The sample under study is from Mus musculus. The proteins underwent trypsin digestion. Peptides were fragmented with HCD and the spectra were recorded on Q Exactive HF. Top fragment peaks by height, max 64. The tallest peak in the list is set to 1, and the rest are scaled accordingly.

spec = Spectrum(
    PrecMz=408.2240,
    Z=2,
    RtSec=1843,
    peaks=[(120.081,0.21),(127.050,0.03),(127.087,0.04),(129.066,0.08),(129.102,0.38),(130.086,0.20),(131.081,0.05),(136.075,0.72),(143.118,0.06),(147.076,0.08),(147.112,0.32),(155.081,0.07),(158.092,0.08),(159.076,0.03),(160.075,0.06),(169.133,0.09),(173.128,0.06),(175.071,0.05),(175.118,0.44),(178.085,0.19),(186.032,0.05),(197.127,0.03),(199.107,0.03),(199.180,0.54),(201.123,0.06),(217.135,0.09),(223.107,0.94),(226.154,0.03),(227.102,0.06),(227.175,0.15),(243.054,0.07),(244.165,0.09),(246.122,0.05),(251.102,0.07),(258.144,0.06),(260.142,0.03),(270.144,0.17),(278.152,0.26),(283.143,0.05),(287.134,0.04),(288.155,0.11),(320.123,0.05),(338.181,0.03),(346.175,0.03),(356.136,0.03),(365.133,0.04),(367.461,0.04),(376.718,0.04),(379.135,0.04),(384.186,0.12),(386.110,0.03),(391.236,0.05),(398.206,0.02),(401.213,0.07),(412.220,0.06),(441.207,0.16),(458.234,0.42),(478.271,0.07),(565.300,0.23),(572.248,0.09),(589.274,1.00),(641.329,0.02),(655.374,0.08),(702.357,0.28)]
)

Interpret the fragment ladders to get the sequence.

Neutral precursor mass: 814.433 Da, from m/z 408.2240 at charge 2+.

y series, C-terminal residue first, counted from water plus a proton (19.018):
y1 175.118: +156.100 = R
y3 401.213: +226.095 = maybe E + P; order not shown
y4 458.234: +57.021 = G
y5 589.274: +131.040 = M
y6 702.357: +113.083 = L/I
Last y ion to whole peptide (MH+): 113.08 = L/I

The b-ion series, read from the N-terminus, with a start of 1.007 (one proton):
b2 227.175: +226.168 = maybe L/I + L/I
b(n) 641.329: +414.154 = a gap (residues unknown)
Difference between MH+ less water and the last b ion: 156.10 = R

The steps fix LLMG[226.095]R, where a mass stands for residues that they leave open. Mass does not tell L from I, so L stands for either.

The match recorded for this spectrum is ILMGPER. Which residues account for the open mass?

226.095 = PE (calculated 226.095)
Its calculated mass is 814.437 Da, and the precursor gives 814.433.

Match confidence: almost certain, 99%
Peaks accounted for: 158.09 is y1-NH3 | 175.12 is y1 | 199.18 is a2 | 227.18 is b2 | 287.13 is y2-NH3 | 384.19 is y3-NH3 | 401.21 is y3 | 441.21 is y4-NH3 | 458.23 is y4 | 572.25 is y5-NH3 | 589.27 is y5 | 641.33 is b6 | 702.36 is y6